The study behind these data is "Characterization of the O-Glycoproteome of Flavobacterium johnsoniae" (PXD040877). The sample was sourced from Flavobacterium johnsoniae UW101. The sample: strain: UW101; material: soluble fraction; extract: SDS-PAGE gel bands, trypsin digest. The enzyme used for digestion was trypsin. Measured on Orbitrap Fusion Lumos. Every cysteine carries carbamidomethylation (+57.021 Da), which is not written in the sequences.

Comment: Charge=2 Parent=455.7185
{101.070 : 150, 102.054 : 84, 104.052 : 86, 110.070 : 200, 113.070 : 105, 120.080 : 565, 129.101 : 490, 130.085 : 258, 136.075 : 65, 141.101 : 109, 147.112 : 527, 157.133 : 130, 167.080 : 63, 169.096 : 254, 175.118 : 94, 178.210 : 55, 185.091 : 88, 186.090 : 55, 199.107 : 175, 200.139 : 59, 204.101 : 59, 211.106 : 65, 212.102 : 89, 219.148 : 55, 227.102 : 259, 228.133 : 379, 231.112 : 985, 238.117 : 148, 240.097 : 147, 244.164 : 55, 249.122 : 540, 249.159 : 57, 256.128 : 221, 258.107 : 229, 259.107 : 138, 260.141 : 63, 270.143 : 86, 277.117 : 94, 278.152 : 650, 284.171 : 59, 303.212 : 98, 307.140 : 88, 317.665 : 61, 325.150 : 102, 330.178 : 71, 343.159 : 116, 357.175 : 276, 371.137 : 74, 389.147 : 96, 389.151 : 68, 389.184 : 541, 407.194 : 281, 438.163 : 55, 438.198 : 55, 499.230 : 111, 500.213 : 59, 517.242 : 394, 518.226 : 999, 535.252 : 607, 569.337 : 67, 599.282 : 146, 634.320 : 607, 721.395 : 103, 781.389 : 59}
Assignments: 518.23 -> y4-NH3; 278.15 -> y2; 535.25 -> y4; 634.32 -> y5; 120.08 -> imm F; 389.18 -> y3-H2O; 249.12 -> a2; 147.11 -> y1; 129.10 -> y1-H2O; 517.24 -> y4-H2O; 228.13 -> int(VQ); 407.19 -> y3; 357.18 -> int(VQE); 130.09 -> y1-NH3; 258.11 -> int(QE); 101.07 -> imm Q; 240.10 -> int(QE-H2O); 259.11 -> b2-H2O; 389.15 -> int(QEM); 277.12 -> b2; 104.05 -> imm M; 102.05 -> a1; 371.14 -> int(QEM-H2O); 260.14 -> y2-H2O; 317.67 -> y5^2+; 781.39 -> y6; 200.14 -> int(VQ-CO)
Best candidate: EFVQEMK
Assignment confidence: confident
Chemical formula: C40H63N9O13S | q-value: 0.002 | Taxon: Flavobacterium johnsoniae | Measured neutral mass: 909.422 Da | Residues the ladder does not order: none